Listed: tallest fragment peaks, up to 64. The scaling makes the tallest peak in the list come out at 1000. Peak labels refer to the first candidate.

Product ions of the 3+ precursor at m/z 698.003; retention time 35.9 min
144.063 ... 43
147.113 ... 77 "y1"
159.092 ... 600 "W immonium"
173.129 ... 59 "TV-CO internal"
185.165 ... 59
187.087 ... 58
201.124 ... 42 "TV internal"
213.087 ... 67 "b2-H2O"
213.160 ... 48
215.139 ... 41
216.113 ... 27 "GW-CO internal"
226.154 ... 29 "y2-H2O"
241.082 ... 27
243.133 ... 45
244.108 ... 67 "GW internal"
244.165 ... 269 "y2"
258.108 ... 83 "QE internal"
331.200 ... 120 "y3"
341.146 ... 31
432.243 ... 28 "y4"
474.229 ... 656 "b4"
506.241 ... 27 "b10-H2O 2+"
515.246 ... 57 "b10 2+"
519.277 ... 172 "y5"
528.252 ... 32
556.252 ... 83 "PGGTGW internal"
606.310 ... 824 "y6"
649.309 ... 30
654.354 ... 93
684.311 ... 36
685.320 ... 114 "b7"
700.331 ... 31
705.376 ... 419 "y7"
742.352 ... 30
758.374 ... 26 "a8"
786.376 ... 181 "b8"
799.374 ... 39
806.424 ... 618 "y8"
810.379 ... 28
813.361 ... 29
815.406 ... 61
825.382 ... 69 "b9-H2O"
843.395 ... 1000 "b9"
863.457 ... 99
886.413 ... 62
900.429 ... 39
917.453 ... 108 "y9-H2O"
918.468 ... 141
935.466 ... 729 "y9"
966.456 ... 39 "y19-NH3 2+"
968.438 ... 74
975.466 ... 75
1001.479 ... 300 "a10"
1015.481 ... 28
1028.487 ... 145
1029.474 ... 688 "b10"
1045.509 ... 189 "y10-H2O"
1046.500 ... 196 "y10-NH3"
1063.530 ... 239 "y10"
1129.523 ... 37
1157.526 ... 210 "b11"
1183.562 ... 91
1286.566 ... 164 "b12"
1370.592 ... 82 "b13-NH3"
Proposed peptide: (ac)-TSSRPGGTGWQETVSSTSPK (confidence 99%)
Modifications: acetylation on the N-terminus; Organism: Sordaria macrospora; Observed mass: 2090.987 Da

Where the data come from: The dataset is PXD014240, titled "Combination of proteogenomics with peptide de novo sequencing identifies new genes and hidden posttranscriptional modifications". Taxonomy: Sordaria macrospora. Recorded for this sample: strain: R19027 (wild type); genotype: wild type; genome: PRJNA391581; material: mycelium; time: 7 days; medium: BMM liquid medium; method: trypsin digestion, pH 8. Protease used: trypsin.